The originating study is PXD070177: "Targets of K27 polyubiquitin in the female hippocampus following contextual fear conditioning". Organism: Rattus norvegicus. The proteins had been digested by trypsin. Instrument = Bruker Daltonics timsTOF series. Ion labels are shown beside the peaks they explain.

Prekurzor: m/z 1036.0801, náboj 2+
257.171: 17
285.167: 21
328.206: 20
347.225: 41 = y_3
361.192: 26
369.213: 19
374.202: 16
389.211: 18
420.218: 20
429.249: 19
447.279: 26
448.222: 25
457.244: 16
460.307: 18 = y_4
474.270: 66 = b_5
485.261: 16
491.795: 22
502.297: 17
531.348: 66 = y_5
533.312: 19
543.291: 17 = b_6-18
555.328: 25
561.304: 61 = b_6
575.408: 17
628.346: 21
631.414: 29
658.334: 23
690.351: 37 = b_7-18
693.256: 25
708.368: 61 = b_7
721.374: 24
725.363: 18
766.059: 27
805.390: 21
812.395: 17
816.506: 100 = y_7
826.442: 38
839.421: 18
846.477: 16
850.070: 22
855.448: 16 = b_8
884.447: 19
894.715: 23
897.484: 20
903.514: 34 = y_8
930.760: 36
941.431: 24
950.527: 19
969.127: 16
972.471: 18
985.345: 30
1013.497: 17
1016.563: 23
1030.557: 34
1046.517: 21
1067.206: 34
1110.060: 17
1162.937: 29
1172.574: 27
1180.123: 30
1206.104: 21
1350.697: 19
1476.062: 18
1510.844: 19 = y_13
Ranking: {"AAIAFSFFSILSWVALTVK": 0.99}
Molecular formula: C103H155N21O24; Error: -4.7 ppm; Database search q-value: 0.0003; Observed mass: 2070.146 Da